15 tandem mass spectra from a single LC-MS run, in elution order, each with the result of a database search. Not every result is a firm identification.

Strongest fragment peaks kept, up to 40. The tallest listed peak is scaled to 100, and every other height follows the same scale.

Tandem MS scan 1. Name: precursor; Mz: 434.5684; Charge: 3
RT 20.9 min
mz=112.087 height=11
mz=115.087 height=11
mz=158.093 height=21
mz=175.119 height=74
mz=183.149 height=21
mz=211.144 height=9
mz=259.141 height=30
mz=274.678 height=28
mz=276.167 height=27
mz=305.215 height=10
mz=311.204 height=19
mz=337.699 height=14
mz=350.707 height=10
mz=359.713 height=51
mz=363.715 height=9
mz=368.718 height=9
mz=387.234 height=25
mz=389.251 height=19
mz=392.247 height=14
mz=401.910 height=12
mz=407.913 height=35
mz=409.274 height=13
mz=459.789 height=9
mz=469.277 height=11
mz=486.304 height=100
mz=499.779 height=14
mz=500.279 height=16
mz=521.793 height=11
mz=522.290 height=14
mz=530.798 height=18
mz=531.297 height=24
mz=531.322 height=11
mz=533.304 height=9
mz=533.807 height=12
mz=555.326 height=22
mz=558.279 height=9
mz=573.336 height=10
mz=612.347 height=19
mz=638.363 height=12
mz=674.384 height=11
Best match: [TMTpro]-SRTS[Phospho]PITR (moderate) / [TMTpro]-SRT[Phospho]SPITR (very weak)
Too few site-determining ions to place the modification firmly.
What each peak is (best match): {"112.087": "R-NH3 immonium", "158.093": "y1-NH3", "175.119": "y1", "183.149": "internal-PI-CO", "211.144": "internal-PI", "259.141": "y2-NH3", "274.678": "b2^2+", "276.167": "y2", "305.215": "whole tag", "359.713": "b4-H3PO4^2+", "389.251": "y3", "392.247": "b1", "401.910": "prec-H3PO4^3+", "469.277": "y4-NH3", "486.304": "y4", "531.322": "b2-NH3", "555.326": "y5-H3PO4"}

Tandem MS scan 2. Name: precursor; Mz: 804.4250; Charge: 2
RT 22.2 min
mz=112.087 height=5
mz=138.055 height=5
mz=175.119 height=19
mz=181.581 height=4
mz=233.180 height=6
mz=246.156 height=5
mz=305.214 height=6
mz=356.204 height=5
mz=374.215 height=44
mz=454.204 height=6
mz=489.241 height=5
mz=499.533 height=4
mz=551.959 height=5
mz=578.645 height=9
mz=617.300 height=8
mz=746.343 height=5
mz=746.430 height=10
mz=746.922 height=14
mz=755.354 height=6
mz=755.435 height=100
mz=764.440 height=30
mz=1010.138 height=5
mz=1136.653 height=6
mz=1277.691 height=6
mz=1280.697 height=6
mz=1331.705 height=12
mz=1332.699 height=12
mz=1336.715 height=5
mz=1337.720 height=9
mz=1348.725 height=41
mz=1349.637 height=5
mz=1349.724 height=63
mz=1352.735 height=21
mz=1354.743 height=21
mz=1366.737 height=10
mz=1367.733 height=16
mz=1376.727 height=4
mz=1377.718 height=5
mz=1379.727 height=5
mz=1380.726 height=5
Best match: [TMTpro]-SK[TMTpro]S[Phospho]QDQAR (strong) / [TMTpro]-S[Phospho]K[TMTpro]SQDQAR (very weak)
Too few site-determining ions to place the modification firmly.
What each peak is (best match): {"112.087": "R-NH3 immonium", "175.119": "y1", "246.156": "y2", "305.214": "whole tag", "356.204": "y3-H2O", "374.215": "y3", "489.241": "y4", "617.300": "y5", "755.435": "prec-H3PO4^2+", "1136.653": "b5-H3PO4"}

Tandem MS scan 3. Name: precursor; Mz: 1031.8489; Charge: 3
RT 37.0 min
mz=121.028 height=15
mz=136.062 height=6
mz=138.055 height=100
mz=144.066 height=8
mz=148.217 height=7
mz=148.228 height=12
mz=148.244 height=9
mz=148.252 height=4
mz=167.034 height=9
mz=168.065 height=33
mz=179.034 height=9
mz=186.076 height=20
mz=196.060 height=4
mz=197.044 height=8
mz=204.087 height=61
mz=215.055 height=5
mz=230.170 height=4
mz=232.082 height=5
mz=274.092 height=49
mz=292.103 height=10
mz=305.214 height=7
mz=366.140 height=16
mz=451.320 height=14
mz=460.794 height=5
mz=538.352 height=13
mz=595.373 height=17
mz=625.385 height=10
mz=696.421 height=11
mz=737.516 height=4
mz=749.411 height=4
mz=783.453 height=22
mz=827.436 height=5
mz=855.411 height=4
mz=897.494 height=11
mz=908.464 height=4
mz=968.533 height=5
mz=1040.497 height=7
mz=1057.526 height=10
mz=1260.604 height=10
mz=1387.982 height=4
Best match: [TMTpro]-K[TMTpro]NS[Phospho]TSSTSNSSAGNNANSTGSK[TMTpro] (weak) / [TMTpro]-K[TMTpro]NSTSS[Phospho]TSNSSAGNNANSTGSK[TMTpro] (very weak) / [TMTpro]-K[TMTpro]NSTSSTS[Phospho]NSSAGNNANSTGSK[TMTpro] (very weak) / [TMTpro]-K[TMTpro]NSTS[Phospho]STSNSSAGNNANSTGSK[TMTpro] (very weak)
Too few site-determining ions to place the modification firmly.
What each peak is (best match): {"305.214": "whole tag", "451.320": "y1", "460.794": "b3-H3PO4^2+", "538.352": "y2", "595.373": "y3", "696.421": "y4", "737.516": "b1", "749.411": "b9-H3PO4^2+", "783.453": "y5", "897.494": "y6", "968.533": "y7"}

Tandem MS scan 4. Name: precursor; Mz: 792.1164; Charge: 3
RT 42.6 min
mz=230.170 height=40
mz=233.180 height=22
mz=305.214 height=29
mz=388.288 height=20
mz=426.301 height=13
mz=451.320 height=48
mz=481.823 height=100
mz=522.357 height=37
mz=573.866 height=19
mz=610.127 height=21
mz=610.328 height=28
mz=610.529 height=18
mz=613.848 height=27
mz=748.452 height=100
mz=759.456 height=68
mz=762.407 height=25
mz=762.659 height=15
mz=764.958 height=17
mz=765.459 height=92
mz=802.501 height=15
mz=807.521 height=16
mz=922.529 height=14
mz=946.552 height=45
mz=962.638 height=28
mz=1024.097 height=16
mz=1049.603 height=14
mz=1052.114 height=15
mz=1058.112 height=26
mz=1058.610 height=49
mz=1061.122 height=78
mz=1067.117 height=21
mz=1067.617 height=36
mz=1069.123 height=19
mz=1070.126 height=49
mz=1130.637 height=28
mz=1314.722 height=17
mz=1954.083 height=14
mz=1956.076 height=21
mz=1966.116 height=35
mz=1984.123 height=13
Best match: [TMTpro]-K[TMTpro]RS[Phospho]PSPSPTPEAK[TMTpro] (very strong)
What each peak is: {"305.214": "whole tag", "451.320": "y1", "481.823": "b3-H3PO4^2+", "522.357": "y2", "573.866": "b5-H3PO4^2+", "613.848": "b5-H2O^2+", "748.452": "y4", "759.456": "prec-H3PO4^3+", "764.958": "b9-H3PO4^2+", "946.552": "y6", "962.638": "b3-H3PO4", "1130.637": "y8", "1314.722": "y10"}

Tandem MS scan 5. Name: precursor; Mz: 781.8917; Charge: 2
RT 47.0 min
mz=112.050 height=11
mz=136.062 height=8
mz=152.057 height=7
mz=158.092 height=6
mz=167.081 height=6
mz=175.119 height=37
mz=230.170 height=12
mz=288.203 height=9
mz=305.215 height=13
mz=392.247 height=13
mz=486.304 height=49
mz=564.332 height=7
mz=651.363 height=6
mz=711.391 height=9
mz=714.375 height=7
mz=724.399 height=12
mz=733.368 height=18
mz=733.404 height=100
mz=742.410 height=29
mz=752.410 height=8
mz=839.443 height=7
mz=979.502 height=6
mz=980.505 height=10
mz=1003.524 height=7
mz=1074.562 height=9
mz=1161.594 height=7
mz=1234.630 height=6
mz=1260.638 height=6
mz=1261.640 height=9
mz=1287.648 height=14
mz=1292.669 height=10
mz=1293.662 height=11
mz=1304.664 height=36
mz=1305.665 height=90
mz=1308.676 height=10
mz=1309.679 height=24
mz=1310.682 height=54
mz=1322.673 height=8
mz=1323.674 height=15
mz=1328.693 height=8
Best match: [TMTpro]-SATSTSAS[Phospho]PTLR (very strong)
What each peak is: {"158.092": "y1-NH3", "175.119": "y1", "288.203": "y2", "305.215": "whole tag", "392.247": "b1", "486.304": "y4", "564.332": "b3", "651.363": "b4", "752.410": "b5", "839.443": "b6", "979.502": "b8-H3PO4"}

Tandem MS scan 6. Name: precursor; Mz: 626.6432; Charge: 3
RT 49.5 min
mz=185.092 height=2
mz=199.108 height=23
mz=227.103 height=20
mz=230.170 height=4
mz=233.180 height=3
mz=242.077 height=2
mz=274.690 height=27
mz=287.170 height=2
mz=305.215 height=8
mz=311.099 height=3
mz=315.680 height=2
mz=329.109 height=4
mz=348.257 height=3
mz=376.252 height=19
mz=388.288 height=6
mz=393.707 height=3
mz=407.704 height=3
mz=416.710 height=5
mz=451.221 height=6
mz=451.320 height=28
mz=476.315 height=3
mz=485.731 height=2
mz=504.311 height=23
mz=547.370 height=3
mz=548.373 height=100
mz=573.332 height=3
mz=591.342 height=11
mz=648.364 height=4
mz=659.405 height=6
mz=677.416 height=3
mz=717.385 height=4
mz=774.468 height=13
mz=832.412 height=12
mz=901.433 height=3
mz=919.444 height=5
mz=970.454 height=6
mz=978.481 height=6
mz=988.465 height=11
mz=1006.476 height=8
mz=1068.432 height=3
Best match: [TMTpro]-AQSGS[Phospho]DSSPEPK[TMTpro] (strong)
What each peak is: {"185.092": "internal-SP", "199.108": "internal-PE-CO", "227.103": "internal-PE", "274.690": "y2^2+", "305.215": "whole tag", "348.257": "a1", "376.252": "b1", "451.320": "y1", "476.315": "a2", "504.311": "b2", "548.373": "y2", "573.332": "b3-H2O", "591.342": "b3", "648.364": "b4", "659.405": "y3-H2O", "677.416": "y3", "717.385": "b5-H3PO4", "774.468": "y4", "832.412": "b6-H3PO4", "919.444": "b7-H3PO4", "1006.476": "b8-H3PO4"}

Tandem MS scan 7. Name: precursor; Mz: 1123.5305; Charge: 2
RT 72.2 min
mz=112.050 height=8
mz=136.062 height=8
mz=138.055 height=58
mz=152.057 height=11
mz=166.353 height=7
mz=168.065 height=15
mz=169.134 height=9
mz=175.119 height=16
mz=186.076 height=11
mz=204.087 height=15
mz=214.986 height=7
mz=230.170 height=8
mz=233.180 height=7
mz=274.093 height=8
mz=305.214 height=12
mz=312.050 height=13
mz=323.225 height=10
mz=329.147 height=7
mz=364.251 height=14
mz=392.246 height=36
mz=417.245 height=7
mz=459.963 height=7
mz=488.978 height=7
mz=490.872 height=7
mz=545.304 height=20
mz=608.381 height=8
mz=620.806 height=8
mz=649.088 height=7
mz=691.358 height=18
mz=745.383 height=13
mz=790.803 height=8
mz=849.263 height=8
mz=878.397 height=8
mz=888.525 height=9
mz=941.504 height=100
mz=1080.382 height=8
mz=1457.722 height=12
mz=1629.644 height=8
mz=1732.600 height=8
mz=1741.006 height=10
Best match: [TMTpro]-SPSDSSTAST[Phospho]PVAEQIER (very weak) / [TMTpro]-SPSDS[Phospho]STASTPVAEQIER (very weak) / [TMTpro]-SPSDSS[Phospho]TASTPVAEQIER (very weak) / [TMTpro]-SPSDSST[Phospho]ASTPVAEQIER (very weak)
Too few site-determining ions to place the modification firmly.
What each peak is (best match): {"175.119": "y1", "305.214": "whole tag", "329.147": "internal-AEQ", "364.251": "a1", "392.246": "b1", "417.245": "y3", "545.304": "y4", "691.358": "b4", "745.383": "y6", "941.504": "y8", "1457.722": "y14-H3PO4"}

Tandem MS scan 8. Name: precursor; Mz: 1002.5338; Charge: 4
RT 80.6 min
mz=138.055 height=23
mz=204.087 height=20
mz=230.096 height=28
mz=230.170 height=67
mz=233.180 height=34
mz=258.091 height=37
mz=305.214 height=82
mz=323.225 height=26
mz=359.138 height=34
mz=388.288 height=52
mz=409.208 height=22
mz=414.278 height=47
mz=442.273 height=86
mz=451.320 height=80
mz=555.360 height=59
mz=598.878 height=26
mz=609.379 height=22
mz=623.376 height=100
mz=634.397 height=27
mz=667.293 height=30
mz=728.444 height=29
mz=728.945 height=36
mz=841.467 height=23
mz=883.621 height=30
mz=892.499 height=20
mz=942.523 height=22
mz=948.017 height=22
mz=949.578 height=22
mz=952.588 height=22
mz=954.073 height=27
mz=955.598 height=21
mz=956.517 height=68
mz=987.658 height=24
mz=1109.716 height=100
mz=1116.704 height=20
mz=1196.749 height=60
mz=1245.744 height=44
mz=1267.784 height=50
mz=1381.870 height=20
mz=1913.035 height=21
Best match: [TMTpro]-HIK[TMTpro]EEPLS[Phospho]EEEPC[Carbamidomethyl]TSTAIASPEK[TMTpro]K[TMTpro] (moderate) / [TMTpro]-HIK[TMTpro]EEPLSEEEPC[Carbamidomethyl]TS[Phospho]TAIASPEK[TMTpro]K[TMTpro] (very weak) / [TMTpro]-HIK[TMTpro]EEPLSEEEPC[Carbamidomethyl]T[Phospho]STAIASPEK[TMTpro]K[TMTpro] (very weak)
Too few site-determining ions to place the modification firmly.
What each peak is (best match): {"230.096": "internal-PC[Carbamidomethyl]-CO", "258.091": "internal-PC[Carbamidomethyl]", "305.214": "whole tag", "359.138": "internal-PC[Carbamidomethyl]T", "414.278": "a1", "442.273": "b1", "451.320": "y1", "555.360": "b2", "598.878": "y5^2+", "623.376": "b5^2+", "634.397": "y6^2+", "728.444": "b7^2+", "728.945": "b7^2+ isotope", "883.621": "y2", "942.523": "y12-NH3^2+", "956.517": "b11-H3PO4^2+", "987.658": "b3", "1109.716": "y4", "1116.704": "b4", "1196.749": "y5", "1245.744": "b5", "1267.784": "y6"}

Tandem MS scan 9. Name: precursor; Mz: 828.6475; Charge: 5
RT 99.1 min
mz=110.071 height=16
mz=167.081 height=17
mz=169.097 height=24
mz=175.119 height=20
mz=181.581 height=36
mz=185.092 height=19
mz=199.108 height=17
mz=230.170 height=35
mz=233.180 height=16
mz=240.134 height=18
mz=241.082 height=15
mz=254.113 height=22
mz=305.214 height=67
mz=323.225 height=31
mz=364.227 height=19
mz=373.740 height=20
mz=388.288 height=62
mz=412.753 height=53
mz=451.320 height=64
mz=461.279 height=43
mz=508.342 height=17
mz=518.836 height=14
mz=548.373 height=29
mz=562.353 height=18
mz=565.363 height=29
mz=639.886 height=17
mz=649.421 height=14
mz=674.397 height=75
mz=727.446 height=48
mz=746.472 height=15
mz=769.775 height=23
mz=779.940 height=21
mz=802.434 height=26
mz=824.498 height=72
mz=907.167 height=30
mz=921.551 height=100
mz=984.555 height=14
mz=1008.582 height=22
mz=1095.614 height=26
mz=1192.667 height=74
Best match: [TMTpro]-EGLK[TMTpro]NQS[Phospho]PTEAEK[TMTpro]PASSSLPSSPPPQLLTR (moderate)
What each peak is: {"167.081": "internal-PS-H2O", "169.097": "internal-PA", "175.119": "y1", "185.092": "internal-PS", "199.108": "internal-PT", "305.214": "whole tag", "364.227": "y6^2+", "412.753": "y7^2+", "461.279": "y8^2+", "518.836": "b4^2+", "562.353": "internal-EK[TMTpro]", "639.886": "b6^2+", "674.397": "b7-H3PO4^2+", "727.446": "y6", "802.434": "b13^3+", "824.498": "y7", "921.551": "y8", "1008.582": "y9", "1095.614": "y10", "1192.667": "y11"}

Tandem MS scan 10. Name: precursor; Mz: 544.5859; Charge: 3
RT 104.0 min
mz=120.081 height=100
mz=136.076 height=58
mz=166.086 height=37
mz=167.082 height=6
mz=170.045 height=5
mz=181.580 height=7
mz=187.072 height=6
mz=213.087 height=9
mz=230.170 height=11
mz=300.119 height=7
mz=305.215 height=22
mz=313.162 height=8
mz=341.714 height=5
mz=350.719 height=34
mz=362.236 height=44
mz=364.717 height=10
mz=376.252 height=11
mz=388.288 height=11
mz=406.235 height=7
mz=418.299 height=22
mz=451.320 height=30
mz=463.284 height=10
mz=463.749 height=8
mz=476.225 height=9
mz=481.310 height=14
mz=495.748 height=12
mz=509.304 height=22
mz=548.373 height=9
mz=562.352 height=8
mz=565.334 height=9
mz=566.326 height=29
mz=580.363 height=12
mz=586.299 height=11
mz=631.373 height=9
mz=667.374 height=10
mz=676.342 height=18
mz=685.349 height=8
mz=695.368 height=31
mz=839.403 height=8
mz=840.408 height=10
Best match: [TMTpro]-GFGEYSRS[Phospho]PTF (moderate) / [TMTpro]-GFGEYSRSPT[Phospho]F (very weak) / [TMTpro]-GFGEYS[Phospho]RSPTF (very weak)
Too few site-determining ions to place the modification firmly.
What each peak is (best match): {"120.081": "F immonium", "136.076": "Y immonium", "166.086": "y1", "187.072": "internal-GE", "305.215": "whole tag", "362.236": "b1", "481.310": "a2", "509.304": "b2", "566.326": "b3", "667.374": "a4", "676.342": "y6-H3PO4", "695.368": "b4", "839.403": "y7-H3PO4"}

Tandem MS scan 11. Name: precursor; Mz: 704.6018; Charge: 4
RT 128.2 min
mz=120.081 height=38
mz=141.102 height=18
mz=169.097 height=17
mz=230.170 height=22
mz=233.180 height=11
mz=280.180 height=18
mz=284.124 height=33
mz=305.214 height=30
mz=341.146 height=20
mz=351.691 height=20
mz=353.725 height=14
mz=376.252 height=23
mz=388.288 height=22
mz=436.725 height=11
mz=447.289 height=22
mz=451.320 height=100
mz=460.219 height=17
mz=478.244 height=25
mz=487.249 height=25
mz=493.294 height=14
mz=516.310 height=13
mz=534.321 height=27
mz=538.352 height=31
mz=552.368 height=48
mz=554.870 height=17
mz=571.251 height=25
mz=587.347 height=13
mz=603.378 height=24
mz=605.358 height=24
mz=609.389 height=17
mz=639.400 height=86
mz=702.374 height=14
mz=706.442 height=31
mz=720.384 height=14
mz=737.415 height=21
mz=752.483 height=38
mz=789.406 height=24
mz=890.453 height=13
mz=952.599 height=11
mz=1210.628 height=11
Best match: [TMTpro]-AASADS[Phospho]TTEGTPADGFTVLSTK[TMTpro] (weak) / [TMTpro]-AASADSTTEGT[Phospho]PADGFTVLSTK[TMTpro] (very weak) / [TMTpro]-AASADST[Phospho]TEGTPADGFTVLSTK[TMTpro] (very weak) / [TMTpro]-AASADSTT[Phospho]EGTPADGFTVLSTK[TMTpro] (very weak)
Too few site-determining ions to place the modification firmly.
What each peak is (best match): {"120.081": "F immonium", "141.102": "internal-PA-CO", "169.097": "internal-PA", "284.124": "internal-PAD", "305.214": "whole tag", "341.146": "internal-PADG", "376.252": "b1", "447.289": "b2", "451.320": "y1", "516.310": "b3-H2O", "534.321": "b3", "552.368": "y2", "587.347": "b4-H2O", "605.358": "b4", "639.400": "y3", "702.374": "b5-H2O", "720.384": "b5", "752.483": "y4", "789.406": "b6-H3PO4", "890.453": "b7-H3PO4", "952.599": "y6"}

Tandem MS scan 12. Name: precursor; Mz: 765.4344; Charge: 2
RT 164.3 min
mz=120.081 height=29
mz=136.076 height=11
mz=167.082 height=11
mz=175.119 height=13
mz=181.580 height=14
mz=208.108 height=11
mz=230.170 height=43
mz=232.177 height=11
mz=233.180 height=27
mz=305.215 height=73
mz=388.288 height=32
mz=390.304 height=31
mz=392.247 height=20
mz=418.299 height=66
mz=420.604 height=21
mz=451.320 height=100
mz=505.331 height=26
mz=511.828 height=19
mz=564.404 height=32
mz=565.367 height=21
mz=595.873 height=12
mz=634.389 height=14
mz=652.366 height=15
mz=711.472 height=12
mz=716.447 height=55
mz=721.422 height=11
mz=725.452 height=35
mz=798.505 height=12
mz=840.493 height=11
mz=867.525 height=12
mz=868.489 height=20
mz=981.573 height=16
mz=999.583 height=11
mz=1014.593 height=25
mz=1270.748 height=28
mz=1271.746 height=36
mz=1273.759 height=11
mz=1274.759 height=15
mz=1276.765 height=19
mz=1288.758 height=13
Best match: [TMTpro]-LFS[Phospho]SFLK[TMTpro] (very strong)
What each peak is: {"120.081": "F immonium", "305.215": "whole tag", "390.304": "a1", "418.299": "b1", "451.320": "y1", "564.404": "y2", "565.367": "b2", "634.389": "b3-H3PO4", "711.472": "y3", "716.447": "prec-H3PO4^2+", "721.422": "b4-H3PO4", "798.505": "y4", "867.525": "y5-H3PO4", "868.489": "b5-H3PO4", "981.573": "b6-H3PO4", "1014.593": "y6-H3PO4"}

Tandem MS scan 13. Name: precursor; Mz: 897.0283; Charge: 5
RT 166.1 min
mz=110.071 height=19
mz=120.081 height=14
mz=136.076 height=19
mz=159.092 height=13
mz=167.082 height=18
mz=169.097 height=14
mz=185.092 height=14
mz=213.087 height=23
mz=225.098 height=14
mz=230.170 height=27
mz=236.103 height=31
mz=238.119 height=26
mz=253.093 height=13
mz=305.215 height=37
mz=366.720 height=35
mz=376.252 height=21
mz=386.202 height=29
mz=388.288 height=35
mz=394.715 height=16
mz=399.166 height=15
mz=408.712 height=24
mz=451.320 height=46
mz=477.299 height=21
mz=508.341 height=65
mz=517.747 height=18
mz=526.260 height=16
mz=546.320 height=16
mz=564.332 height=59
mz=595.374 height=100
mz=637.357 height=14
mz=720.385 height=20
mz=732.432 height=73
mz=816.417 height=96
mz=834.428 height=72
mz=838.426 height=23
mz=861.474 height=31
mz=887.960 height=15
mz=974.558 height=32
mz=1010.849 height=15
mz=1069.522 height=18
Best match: [TMTpro]-ATSSS[Phospho]NPSS[Phospho]PAPDWYK[TMTpro]DFVTDADAEVLEHSGK[TMTpro] (weak) / [TMTpro]-ATSS[Phospho]SNPSS[Phospho]PAPDWYK[TMTpro]DFVTDADAEVLEHSGK[TMTpro] (very weak) / [TMTpro]-ATSSS[Phospho]NPS[Phospho]SPAPDWYK[TMTpro]DFVTDADAEVLEHSGK[TMTpro] (very weak)
Too few site-determining ions to place the modification firmly.
What each peak is (best match): {"110.071": "H immonium", "120.081": "F immonium", "136.076": "Y immonium", "159.092": "W immonium", "167.082": "internal-PS-H2O", "169.097": "internal-PA", "185.092": "internal-PS", "213.087": "internal-PD", "225.098": "internal-HS", "305.215": "whole tag", "366.720": "y4^2+", "376.252": "b1", "399.166": "internal-PDW", "451.320": "y1", "477.299": "b2", "508.341": "y2", "546.320": "b3-H2O", "564.332": "b3", "595.374": "y3", "637.357": "y9^2+", "720.385": "b5-H3PO4", "732.432": "y4", "834.428": "b6-H3PO4", "838.426": "y13^2+", "861.474": "y5", "887.960": "y14^2+", "974.558": "y6", "1010.849": "y21^3+"}

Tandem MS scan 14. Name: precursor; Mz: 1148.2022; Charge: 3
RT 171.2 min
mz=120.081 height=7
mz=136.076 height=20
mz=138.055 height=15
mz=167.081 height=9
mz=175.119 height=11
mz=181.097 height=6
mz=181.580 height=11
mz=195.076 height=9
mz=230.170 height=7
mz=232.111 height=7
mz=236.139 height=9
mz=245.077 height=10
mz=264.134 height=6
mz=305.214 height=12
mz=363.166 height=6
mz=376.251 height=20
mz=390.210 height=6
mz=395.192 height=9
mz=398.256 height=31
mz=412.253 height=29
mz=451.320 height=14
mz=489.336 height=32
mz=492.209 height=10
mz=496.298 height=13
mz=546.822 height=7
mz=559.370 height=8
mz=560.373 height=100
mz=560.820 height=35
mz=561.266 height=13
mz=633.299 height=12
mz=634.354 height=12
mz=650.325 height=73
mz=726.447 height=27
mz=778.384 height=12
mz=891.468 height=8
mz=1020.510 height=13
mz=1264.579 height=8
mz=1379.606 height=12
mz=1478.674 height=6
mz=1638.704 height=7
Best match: [TMTpro]-ALAPS[Phospho]PPAEFIYYC[Carbamidomethyl]VDEDELQPYTNR (very strong)
What each peak is: {"120.081": "F immonium", "136.076": "Y immonium", "175.119": "y1", "245.077": "internal-DE", "305.214": "whole tag", "376.251": "b1", "390.210": "y3", "395.192": "internal-PPAE", "489.336": "b2", "560.373": "b3", "633.299": "y5-NH3", "650.325": "y5", "726.447": "b5-H3PO4", "778.384": "y6", "891.468": "y7", "1020.510": "y8", "1264.579": "y10", "1379.606": "y11", "1478.674": "y12", "1638.704": "y13"}

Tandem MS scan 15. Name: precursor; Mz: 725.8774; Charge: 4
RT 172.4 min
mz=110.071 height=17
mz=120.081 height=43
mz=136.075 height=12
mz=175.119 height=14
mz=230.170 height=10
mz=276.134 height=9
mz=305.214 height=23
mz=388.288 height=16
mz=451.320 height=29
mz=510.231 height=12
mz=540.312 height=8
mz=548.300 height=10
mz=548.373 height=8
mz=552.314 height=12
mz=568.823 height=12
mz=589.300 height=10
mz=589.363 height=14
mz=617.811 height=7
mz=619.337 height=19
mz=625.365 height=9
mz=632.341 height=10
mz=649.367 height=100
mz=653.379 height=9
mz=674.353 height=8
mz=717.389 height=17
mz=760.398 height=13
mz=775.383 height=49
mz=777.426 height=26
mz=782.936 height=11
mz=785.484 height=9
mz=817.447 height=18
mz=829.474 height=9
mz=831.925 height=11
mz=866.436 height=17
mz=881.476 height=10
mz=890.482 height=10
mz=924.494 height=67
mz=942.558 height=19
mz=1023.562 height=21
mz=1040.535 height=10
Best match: [TMTpro]-SSS[Phospho]APLIHGLSDLSQVFQPYTLR (weak) / [TMTpro]-S[Phospho]SSAPLIHGLSDLSQVFQPYTLR (very weak) / [TMTpro]-SS[Phospho]SAPLIHGLSDLSQVFQPYTLR (very weak)
Too few site-determining ions to place the modification firmly.
What each peak is (best match): {"110.071": "H immonium", "120.081": "F immonium", "136.075": "Y immonium", "175.119": "y1", "276.134": "internal-FQ", "305.214": "whole tag", "540.312": "b8-H3PO4^2+", "548.300": "b3-H3PO4", "552.314": "y4", "568.823": "b9-H3PO4^2+", "589.300": "b8^2+", "617.811": "b9^2+", "619.337": "b4-H3PO4", "625.365": "b10-H3PO4^2+", "632.341": "y5-NH3", "649.367": "y5", "674.353": "b10^2+", "760.398": "y6-NH3", "775.383": "b12^2+", "777.426": "y6", "782.936": "b13-H3PO4^2+", "829.474": "b6-H3PO4", "831.925": "b13^2+", "866.436": "b14-H2O^2+", "890.482": "b15-H3PO4^2+", "924.494": "y7", "942.558": "b7-H3PO4", "1023.562": "y8", "1040.535": "b7"}

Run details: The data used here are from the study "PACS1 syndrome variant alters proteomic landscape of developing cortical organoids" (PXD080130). Organism: Homo sapiens. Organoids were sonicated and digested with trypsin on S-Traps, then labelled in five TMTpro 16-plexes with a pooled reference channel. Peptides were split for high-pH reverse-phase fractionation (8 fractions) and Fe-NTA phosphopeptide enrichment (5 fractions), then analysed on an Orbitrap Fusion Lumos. Experimental condition: material: cortical organoids. Proteolytic enzyme: trypsin. Note that the data were acquired on Orbitrap Fusion Lumos with HCD fragmentation.